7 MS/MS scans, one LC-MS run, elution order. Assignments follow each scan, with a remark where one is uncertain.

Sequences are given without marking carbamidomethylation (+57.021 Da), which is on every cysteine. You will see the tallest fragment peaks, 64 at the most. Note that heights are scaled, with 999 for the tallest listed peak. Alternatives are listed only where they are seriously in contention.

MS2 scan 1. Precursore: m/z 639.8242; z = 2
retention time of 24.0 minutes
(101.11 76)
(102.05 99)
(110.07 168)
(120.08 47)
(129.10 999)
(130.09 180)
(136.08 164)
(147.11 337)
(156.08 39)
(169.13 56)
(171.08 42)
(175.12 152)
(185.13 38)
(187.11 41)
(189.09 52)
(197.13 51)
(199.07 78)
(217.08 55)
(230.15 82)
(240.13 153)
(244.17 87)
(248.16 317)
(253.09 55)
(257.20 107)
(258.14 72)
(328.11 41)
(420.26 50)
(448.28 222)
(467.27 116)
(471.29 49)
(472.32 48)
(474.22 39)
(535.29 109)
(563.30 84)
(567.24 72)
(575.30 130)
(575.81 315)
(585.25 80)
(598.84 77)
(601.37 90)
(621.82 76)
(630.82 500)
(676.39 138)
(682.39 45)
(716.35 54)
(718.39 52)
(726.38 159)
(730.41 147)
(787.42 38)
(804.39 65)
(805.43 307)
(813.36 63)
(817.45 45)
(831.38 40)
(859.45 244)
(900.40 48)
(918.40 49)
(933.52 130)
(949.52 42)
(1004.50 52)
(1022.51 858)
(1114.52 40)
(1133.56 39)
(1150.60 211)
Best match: ESEKEIDSLTK
Certainty: confident, 99%
Mods: none
Theoretical neutral mass: 1277.6351 Da
Mass error: -1.0 ppm
Matched intensity: 52%
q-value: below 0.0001
Observed mass: 1277.634 Da
Peak labels: 129.10 y1-H2O | 630.82 precursor-H2O++ | 147.11 y1 | 248.16 y2 | 805.43 y7 | 448.28 y4 | 130.09 y1-NH3 | 676.39 y6 | 933.52 y8 | 575.30 y10++ | 467.27 y8++ | 102.05 a1 | 563.30 y5 | 230.15 y2-H2O | 585.25 b5-H2O | 199.07 b2-H2O | 101.11 imm. K | 813.36 b7-H2O | 217.08 b2 | 716.35 b6 | 189.09 a2 | 918.40 b8 | 900.40 b8-H2O | 328.11 b3-H2O | 831.38 b7 | 1114.52 b10-H2O | 474.22 b4 | 787.42 y7-H2O

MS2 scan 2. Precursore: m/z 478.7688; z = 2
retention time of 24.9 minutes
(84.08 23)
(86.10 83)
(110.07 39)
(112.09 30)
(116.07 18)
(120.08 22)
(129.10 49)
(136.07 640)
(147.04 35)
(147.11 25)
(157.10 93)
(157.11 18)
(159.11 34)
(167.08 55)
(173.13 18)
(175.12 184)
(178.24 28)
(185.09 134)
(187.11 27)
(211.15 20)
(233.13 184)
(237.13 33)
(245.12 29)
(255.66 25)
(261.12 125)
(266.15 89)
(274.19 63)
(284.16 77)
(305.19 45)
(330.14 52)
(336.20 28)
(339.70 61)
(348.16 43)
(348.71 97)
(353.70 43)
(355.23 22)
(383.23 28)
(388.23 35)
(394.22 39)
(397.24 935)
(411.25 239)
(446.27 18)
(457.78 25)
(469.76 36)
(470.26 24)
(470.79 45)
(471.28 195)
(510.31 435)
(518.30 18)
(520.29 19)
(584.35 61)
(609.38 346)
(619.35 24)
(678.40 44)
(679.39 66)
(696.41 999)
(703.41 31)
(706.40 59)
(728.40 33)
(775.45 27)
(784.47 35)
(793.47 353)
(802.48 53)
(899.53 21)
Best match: YPSVVHVR
Certainty: confident, 99%
Mods: none
Theoretical neutral mass: 955.5240 Da
Mass error: -0.9 ppm
Matched intensity: 85%
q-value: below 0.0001
Observed mass: 955.523 Da
Peak labels: 696.41 y6 | 397.24 y7++ | 136.07 imm. Y | 510.31 y4 | 793.47 y7 | 609.38 y5 | 411.25 y3 | 233.13 a2 | 175.12 y1 | 185.09 int(PS) | 261.12 b2 | 348.71 y6++ | 157.10 int(PS-CO) | 266.15 int(PSV-H2O) | 284.16 int(PSV) | 679.39 y6-NH3 | 274.19 y2 | 339.70 y6-H2O++ | 167.08 int(PS-H2O) | 330.14 b3-H2O | 305.19 y5++ | 678.40 y6-H2O | 348.16 b3 | 394.22 y3-NH3 | 110.07 imm. H | 469.76 precursor-H2O++ | 388.23 y7-H2O++ | 159.11 int(SV-CO) | 237.13 int(VH) | 112.09 imm. R-NH3 | 336.20 int(VVH) | 383.23 int(PSVV) | 187.11 int(SV) | 775.45 y7-H2O | 255.66 y4++ | 619.35 int(PSVVHV) | 470.26 precursor-NH3++ | 520.29 int(PSVVH) | 157.11 y1-H2O

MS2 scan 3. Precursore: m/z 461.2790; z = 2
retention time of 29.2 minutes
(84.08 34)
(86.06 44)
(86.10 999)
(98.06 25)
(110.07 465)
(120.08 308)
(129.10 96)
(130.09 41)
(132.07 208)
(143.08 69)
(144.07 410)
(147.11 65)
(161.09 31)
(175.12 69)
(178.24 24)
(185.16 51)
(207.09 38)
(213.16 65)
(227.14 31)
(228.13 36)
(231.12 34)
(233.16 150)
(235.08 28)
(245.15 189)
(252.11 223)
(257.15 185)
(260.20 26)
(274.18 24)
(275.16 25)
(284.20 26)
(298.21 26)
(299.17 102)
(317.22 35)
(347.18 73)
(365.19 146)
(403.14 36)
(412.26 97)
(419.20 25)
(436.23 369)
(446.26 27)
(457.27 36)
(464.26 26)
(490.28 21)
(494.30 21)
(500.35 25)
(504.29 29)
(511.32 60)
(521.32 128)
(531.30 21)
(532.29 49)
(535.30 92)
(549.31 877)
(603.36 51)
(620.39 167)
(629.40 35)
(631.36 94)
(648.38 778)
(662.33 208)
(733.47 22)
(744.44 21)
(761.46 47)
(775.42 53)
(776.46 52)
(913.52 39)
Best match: HNILPLSK
Certainty: likely, 75%
Observed mass: 920.543 Da
Peak labels: 86.10 imm. L/I | 110.07 imm. H | 252.11 b2 | 365.19 b3 | 129.10 y1-H2O | 347.18 b3-H2O | 147.11 y1 | 130.09 y1-NH3 | 84.08 imm. K-NH3 | 235.08 b2-NH3
Likely interfering peptide: INDKHFEIIVR, 3+, precursor 461.93. Ions: 175.12 y1 | 228.13 b2 | 500.35 y4 | 629.40 y5 | 776.46 y6 | 913.52 y7

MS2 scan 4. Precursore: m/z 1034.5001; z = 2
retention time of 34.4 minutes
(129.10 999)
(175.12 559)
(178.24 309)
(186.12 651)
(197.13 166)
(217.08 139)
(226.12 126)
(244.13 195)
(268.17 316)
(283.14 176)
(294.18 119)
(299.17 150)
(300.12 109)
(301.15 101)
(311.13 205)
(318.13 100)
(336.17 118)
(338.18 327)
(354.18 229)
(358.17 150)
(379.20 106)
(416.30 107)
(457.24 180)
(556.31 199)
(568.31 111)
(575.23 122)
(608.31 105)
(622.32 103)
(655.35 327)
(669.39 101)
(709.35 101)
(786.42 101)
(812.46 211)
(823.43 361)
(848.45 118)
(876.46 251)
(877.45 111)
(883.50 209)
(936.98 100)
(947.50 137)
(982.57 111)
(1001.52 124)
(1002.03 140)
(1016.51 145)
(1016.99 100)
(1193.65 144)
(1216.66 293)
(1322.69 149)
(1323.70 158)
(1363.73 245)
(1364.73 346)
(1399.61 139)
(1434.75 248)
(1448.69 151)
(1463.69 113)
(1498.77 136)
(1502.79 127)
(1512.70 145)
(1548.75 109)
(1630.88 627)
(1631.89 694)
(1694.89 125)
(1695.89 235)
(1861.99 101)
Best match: DKNVVIVDDM[+15.9949]VDTAGTMTK
Certainty: probable, 90%
Mods: oxidation on M10
Theoretical neutral mass: 2066.9864 Da
Mass error: -0.4 ppm
Matched intensity: 22%
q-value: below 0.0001
Observed mass: 2066.986 Da
Peak labels: 129.10 y1-H2O | 883.50 b8 | 556.31 b5 | 244.13 b2 | 457.24 b4 | 1448.69 y14-CH4SO | 358.17 b3 | 1512.70 y14 | 1399.61 y13 | 226.12 b2-H2O | 379.20 y3 | 608.31 y6 | 709.35 y7 | 669.39 b6
Likely interfering peptide: ADGKPVAFSFVAPM[+15.9949]SELRK, 2+, precursor 1033.54. Ions: 416.30 y3 | 568.31 b6 | 786.42 b8 | 876.46 y7 | 947.50 y8 | 1498.77 y13 | 1694.89 y15

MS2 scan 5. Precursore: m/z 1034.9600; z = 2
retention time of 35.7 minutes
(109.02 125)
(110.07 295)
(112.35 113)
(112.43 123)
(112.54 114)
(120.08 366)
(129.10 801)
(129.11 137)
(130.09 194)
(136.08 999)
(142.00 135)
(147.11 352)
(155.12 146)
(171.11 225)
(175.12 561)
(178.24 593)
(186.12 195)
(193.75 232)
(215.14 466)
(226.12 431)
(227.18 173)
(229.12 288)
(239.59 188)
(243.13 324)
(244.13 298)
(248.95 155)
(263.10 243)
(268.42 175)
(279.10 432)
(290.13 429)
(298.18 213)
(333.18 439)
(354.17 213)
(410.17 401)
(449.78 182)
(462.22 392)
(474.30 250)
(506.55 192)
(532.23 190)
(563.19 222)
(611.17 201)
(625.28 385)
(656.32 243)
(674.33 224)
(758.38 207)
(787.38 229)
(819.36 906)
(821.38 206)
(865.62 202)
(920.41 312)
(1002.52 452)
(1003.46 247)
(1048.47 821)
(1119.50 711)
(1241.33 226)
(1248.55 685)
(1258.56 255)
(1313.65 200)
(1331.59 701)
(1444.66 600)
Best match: MWDKLM[+15.9949]EAGATPCGLGCR
Certainty: probable, 90%
Mods: oxidation on M6
Theoretical neutral mass: 2067.8999 Da
Mass error: +2.7 ppm
Matched intensity: 29%
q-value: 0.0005
Organism: Prevotella intermedia
Observed mass: 2067.905 Da
Peak labels: 819.36 y7 | 1048.47 y10 | 1119.50 y11 | 1331.59 y13-CH4SO | 1248.55 y12 | 175.12 y1 | 290.13 a2 | 920.41 y8 | 656.32 b5-H2O | 674.33 b5 | 821.38 b6

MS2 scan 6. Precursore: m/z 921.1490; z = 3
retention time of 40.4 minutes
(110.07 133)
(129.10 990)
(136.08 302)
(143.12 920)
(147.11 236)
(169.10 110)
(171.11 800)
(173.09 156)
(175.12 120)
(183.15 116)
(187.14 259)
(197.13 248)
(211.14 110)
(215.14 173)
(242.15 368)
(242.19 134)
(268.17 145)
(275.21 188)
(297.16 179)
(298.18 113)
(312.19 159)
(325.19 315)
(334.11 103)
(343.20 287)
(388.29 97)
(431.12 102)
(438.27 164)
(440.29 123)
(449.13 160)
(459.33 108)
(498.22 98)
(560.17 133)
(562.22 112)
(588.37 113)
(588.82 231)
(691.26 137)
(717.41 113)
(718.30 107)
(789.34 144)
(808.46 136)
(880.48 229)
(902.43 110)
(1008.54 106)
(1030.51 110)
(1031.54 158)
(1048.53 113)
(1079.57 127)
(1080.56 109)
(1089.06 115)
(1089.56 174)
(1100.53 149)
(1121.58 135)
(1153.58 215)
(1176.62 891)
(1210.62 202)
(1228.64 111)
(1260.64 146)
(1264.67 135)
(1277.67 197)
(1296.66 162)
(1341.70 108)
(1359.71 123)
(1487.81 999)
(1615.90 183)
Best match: GLATLEDGM[+15.9949]EIKPLTPAQYEEALKK
Certainty: confident, 99%
Mods: oxidation on M9
Theoretical neutral mass: 2760.4255 Da
Mass error: -0.1 ppm
Matched intensity: 82%
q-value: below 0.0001
Observed mass: 2760.425 Da
Peak labels: 1487.81 y13 | 129.10 y1-H2O | 143.12 a2 | 1176.62 y10 | 171.11 b2 | 242.15 b3 | 325.19 b4-H2O | 136.08 imm. Y | 343.20 b4 | 187.14 int(TL-CO) | 197.13 int(TL-H2O) | 147.11 y1 | 588.82 y10++ | 880.48 y7 | 1153.58 y20++ | 1277.67 y11 | 275.21 y2 | 1615.90 y14 | 297.16 int(PAQ) | 1089.56 y19++ M+1 | 215.14 int(TL) | 438.27 b5-H2O | 449.13 int(EDGM[+15.9949]) | 312.19 int(PLT) | 1031.54 y18++ | 173.09 int(AT) | 1260.64 y22++ | 808.46 y14++ | 1121.58 y20-CH4SO++ | 242.19 int(IK) | 1079.57 y9 | 440.29 int(KPLT) | 183.15 int(PL-CO) | 1089.06 y19++ | 588.37 y5 | 717.41 y6 | 1228.64 y22-CH4SO++ | 169.10 int(PA) | 211.14 int(PL) | 459.33 y4 | 718.30 int(PAQYEE) | 1008.54 y8 | 334.11 int(GM[+15.9949]E) | 388.29 y3

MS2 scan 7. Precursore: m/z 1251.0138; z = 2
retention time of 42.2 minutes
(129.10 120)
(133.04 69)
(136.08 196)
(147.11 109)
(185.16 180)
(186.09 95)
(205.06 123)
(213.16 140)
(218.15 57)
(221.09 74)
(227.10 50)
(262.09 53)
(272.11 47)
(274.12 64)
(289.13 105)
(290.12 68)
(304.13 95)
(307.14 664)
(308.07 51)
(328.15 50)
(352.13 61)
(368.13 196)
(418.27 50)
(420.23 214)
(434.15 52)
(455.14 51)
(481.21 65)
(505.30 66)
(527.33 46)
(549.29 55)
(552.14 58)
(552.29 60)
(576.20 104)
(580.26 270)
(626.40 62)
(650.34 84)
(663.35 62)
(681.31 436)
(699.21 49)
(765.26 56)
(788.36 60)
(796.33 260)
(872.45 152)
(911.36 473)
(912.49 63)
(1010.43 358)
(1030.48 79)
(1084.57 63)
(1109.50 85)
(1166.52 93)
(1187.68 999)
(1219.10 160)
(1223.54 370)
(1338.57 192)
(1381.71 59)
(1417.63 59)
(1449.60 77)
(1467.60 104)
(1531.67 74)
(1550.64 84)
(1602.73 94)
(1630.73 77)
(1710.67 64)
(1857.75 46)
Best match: VLYGM[+15.9949]FCM[+15.9949]EDGGVVDDTCICK
Certainty: confident, 99%
Mods: oxidation on M5 and oxidation on M8
Theoretical neutral mass: 2500.0089 Da
Mass error: +1.7 ppm
Matched intensity: 66%
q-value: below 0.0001
Organism: Prevotella intermedia
Observed mass: 2500.013 Da
Peak labels: 307.14 y2 | 911.36 y7 | 681.31 y5 | 1223.54 y11 | 1010.43 y8 | 580.26 y4 | 796.33 y6 | 420.23 y3 | 136.08 imm. Y | 368.13 int(YGM[+15.9949]) | 1338.57 y12 | 185.16 a2 | 213.16 b2 | 205.06 int(GM[+15.9949]) | 129.10 y1-H2O | 147.11 y1 | 289.13 y2-H2O | 1467.60 y13 | 1166.52 y10 | 1109.50 y9 | 1550.64 y14-CH4SO | 1449.60 y13-H2O | 221.09 int(YG) | 133.04 imm. C(cam) | 290.12 y2-NH3 | 481.21 int(LYGM[+15.9949]) | 1710.67 y15-CH4SO | 274.12 int(CI) | 663.35 b6-CH4SO | 352.13 int(GM[+15.9949]F) | 552.14 int(CM[+15.9949]ED) | 262.09 int(TC) | 434.15 int(CIC) | 455.14 int(M[+15.9949]FC) | 308.07 int(CM[+15.9949]) | 1857.75 y16-CH4SO

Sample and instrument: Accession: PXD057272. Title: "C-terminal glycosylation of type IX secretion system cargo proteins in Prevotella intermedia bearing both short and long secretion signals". The sample analysed here came from Prevotella intermedia ATCC 25611 = DSM 20706. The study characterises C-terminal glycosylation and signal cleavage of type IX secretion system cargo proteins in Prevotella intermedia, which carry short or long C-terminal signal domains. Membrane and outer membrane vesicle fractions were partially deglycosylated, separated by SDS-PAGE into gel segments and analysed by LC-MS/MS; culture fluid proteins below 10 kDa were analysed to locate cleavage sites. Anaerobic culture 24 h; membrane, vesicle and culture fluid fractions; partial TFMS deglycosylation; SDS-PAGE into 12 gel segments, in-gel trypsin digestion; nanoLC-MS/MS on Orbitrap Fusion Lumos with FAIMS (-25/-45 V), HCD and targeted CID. Sample details: strain: ATCC 25611; medium: brain-heart infusion and tryptic soy broth with hemin, vitamin K and cysteine; time: 24 h growth. The protease here was trypsin. The instrument in this experiment was Orbitrap Fusion Lumos.